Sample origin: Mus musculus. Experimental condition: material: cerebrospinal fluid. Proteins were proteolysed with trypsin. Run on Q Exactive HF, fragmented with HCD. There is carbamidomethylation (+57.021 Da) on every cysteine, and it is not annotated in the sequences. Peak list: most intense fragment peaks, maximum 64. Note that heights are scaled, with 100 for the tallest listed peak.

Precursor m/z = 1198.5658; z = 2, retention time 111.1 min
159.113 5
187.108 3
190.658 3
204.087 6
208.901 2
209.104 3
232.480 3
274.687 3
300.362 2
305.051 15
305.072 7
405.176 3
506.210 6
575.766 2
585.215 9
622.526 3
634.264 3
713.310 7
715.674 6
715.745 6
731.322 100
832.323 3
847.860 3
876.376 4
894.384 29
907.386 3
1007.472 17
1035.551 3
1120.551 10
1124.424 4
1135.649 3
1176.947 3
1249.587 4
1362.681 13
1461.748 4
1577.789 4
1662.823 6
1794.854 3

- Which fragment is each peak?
  - y4, 506.210
- y5, 634.264
- y6, 731.322
- y7, 894.384
- y8, 1007.472
- y9, 1120.551
- y10, 1249.587
- y11, 1362.681
- y12, 1461.748
- y14, 1662.823
- b2, 187.108
- y6-H2O, 713.310
- y7-H2O, 876.376
- a2, 159.113
- internal PQDED, 585.215

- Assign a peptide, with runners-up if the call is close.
  #1 SVASEEMNSVLEILYPQDEDK: 99%

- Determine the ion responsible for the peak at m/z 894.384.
  Assignment for m/z 894.384: y7, i.e. the last 7 residues (YPQDEDK), charge 1+.

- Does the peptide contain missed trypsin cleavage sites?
  Missed cleavages: none.

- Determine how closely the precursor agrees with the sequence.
  m/z (calc) = 1198.5623; error = +2.9 ppm.

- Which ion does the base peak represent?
  m/z 731.322 is y6: the last 6 residues (PQDEDK), charge 1+.